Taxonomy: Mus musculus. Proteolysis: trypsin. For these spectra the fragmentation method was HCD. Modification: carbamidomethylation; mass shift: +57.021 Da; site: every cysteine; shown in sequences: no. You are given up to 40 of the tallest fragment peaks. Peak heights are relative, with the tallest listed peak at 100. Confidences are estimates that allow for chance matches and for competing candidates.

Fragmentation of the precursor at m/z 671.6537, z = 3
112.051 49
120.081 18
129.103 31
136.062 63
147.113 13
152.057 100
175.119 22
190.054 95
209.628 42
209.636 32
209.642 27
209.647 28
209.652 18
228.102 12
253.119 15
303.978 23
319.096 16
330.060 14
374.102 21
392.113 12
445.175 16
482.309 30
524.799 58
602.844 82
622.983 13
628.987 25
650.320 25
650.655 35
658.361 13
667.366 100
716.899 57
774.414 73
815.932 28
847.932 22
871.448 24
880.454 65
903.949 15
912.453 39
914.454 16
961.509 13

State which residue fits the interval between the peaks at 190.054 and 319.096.
The gap amounts to 129.042; the matching residue is glutamate (E) at residue mass 129.043.

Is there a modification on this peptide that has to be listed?
Yes, it bears acetylation on the N-terminus, oxidation on M1 and oxidation on M3.

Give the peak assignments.
| m/z | ion |
|---|---|
| 175.119 | y1 +R |
| 482.309 | y4 +PIP |
| 524.799 | y9^2 |
| 602.844 | y11^2 +GV |
| 667.366 | y12^2 +E |
| 716.899 | y13^2 +V |
| 774.414 | y14^2 +D |
| 847.932 | y15^2 +M(+15.99) |
| 912.453 | y16^2 +E |
| 190.054 | b1 +(+42.01)-M(+15.99) |
| 319.096 | b2 +E |
| 658.361 | y12-H2O^2 |
| 815.932 | y15-CH4SO^2 |
| 880.454 | y16-CH4SO^2 |
| 650.320 | precursor-CH4SO^3 |
| 374.102 | int. EM(+15.99)D-H2O |
| 392.113 | int. EM(+15.99)D |
| 650.655 | precursor-CH4SO^3 13C |

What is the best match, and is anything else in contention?
- (+42.01)-M(+15.99)EM(+15.99)DVEGVSPRPEPIPR | 0.99